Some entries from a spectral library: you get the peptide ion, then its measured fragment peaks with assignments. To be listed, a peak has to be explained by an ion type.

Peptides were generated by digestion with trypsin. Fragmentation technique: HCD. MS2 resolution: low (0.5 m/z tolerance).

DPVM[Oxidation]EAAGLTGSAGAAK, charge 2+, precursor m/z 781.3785
213.2	689	b2
218.1	427	y2
284.1	341	a3
312.2	605	b3
346.2	418	y4
459.3	418	b4
561.4	363	y7
570.1	292	b5-H2O
588.4	477	b5
659.3	480	b6
662.4	563	y8
832.5	720	y10
833.6	435	y10 iso1
903.7	999	y11
974.8	646	y12
975.7	506	y12 iso1
1103.8	751	y13
1104.8	497	y13 iso1
1250.8	716	y14
Confidence: secure, 99%